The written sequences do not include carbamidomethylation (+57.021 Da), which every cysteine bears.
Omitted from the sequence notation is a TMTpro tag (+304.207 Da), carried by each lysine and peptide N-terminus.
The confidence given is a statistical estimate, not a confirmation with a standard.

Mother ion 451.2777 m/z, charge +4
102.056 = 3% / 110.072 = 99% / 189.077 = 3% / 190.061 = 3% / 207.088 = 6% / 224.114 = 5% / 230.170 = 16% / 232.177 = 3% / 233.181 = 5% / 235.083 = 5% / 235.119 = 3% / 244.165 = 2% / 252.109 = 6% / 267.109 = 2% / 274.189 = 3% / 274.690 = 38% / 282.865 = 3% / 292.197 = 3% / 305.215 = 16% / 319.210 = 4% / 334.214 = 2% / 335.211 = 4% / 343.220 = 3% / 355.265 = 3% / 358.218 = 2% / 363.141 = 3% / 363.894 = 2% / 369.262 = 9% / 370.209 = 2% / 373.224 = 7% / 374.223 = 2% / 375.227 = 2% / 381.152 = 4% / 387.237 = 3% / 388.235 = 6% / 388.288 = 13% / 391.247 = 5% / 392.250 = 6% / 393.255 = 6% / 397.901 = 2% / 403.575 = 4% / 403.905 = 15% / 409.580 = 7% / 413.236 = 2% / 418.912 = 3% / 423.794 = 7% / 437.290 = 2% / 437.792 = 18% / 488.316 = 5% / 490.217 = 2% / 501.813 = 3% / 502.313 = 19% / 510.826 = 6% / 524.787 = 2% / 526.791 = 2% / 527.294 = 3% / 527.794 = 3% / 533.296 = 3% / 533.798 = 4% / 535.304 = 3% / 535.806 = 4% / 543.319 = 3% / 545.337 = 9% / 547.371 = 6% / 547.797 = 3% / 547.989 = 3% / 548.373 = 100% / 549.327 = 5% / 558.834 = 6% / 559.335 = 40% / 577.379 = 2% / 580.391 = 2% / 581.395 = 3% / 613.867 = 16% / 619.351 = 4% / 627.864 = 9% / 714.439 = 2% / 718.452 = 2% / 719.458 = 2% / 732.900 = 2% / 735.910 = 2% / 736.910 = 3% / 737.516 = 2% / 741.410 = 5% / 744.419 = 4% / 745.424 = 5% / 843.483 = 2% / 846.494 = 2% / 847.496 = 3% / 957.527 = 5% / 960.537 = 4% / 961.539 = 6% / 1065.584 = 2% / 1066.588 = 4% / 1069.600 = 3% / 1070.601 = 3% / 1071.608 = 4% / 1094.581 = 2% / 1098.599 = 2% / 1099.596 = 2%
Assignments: 548.373 = y2, 274.690 = y2++, 343.220 = y3++, 1065.584 = y6, 533.296 = y6++, 737.516 = b1, 369.262 = b1++, 437.792 = b2++, 292.197 = b2+++, 502.313 = b3++, 335.211 = b3+++, 559.335 = b4++, 373.224 = b4+++, 627.864 = b5++, 418.912 = b5+++, 619.351 = b5-NH3++, 224.114 = int. NH-CO, 235.119 = int. HP, 252.109 = int. NH, 267.109 = int. HE, 363.141 = int. HEN-H2O, 381.152 = int. HEN, 102.056 = imm(E), 110.072 = imm(H), 305.215 = tag ion, 533.798 = y6++ isotope
Candidate sequences: {"KHENHPK": "90%"}
Mods: only the fixed ones
Formula: C62[13C]21H135N17[15N]6O20
Matched intensity: 57%
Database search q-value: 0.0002
Organism: Homo sapiens
Precursor neutral mass: 1801.082 Da
Residues whose order the peaks leave open: P6-K7

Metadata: Recorded for this sample: organism: Homo sapiens; influenza A virus; strain: A549; material: cells; fraction: F13. Proteins were digested with trypsin. Fragmentation was carried out by HCD.